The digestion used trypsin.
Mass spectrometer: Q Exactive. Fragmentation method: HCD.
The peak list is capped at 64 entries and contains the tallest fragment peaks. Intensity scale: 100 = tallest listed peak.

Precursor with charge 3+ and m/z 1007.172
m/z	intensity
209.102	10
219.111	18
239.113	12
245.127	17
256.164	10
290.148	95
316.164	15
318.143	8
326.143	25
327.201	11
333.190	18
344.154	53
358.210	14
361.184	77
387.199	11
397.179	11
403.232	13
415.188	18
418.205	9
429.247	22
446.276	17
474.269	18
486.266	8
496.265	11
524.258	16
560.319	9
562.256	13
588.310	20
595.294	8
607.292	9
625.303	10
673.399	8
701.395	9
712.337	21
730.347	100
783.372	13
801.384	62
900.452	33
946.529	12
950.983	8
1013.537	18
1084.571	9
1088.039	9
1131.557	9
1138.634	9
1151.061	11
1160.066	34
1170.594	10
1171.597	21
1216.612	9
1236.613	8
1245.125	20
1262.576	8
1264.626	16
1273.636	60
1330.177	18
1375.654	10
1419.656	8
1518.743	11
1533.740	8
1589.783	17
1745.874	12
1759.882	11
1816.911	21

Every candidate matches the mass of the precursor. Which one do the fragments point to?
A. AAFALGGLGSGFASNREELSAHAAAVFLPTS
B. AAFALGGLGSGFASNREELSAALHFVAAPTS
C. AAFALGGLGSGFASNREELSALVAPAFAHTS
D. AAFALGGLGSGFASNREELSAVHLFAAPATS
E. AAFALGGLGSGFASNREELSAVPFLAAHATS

C, peptide AAFALGGLGSGFASNREELSALVAPAFAHTS.

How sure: almost certain, 99%
Identified fragments:
730.347	y7
290.148	b3
361.184	b4
801.384	y8
1273.636	y26^2
344.154	y3
1160.066	y23^2
900.452	y9
326.143	y3-H2O
712.337	y7-H2O
1171.597	y12
588.310	b7
1245.125	y25^2
1013.537	y10
1330.177	y27^2
474.269	b5
219.111	internal AF
415.188	y4
333.190	a4
446.276	a5
524.258	internal PAFAH
1264.626	y26-H2O^2
316.164	internal PAF
562.256	y5
783.372	y8-H2O
403.232	internal AFAL
239.113	internal HT
387.199	internal APAF
397.179	y4-H2O
1151.061	y23-H2O^2
625.303	internal PAFAHT
209.102	internal AH
1131.557	y22^2
1088.039	y21^2
701.395	b8
1084.571	y11
1216.612	y24^2
560.319	a7
1236.613	y25-NH3^2
673.399	a8